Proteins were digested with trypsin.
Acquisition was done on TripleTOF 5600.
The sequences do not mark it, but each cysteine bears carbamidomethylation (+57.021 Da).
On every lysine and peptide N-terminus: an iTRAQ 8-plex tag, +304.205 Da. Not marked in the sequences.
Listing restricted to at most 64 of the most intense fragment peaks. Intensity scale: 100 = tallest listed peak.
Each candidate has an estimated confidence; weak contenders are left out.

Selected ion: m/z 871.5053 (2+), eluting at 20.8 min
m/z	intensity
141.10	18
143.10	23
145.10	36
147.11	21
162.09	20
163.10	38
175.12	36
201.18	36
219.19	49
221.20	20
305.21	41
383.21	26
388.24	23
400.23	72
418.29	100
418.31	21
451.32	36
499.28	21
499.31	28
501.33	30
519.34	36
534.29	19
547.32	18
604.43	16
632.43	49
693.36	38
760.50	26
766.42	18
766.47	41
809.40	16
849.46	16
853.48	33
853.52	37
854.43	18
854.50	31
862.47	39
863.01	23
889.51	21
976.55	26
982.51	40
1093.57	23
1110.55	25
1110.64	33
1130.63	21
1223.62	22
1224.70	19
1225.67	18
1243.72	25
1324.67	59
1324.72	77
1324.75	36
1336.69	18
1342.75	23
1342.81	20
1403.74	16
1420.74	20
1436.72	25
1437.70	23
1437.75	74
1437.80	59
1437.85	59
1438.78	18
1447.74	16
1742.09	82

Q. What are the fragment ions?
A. 418.29 is b1, 1324.72 is y13, 400.23 is y4, 632.43 is b3, 766.47 is y8, 305.21 is whole tag, 175.12 is y1, 519.34 is b2, 853.48 is y9, 501.33 is b2-H2O, 499.31 is y5, 383.21 is y4-NH3, 976.55 is b6, 760.50 is b4, 1243.72 is b9, 1093.57 is y11-NH3, 863.01 is parent-NH3²⁺, 1130.63 is b8, 1342.81 is b10, 604.43 is a3

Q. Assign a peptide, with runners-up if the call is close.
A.
* LTLQESPGIVPAGR, probability 0.99

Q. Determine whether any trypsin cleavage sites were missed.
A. Zero missed sites.

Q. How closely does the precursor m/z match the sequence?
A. The calculated m/z is 871.5093, so the error is -4.6 ppm.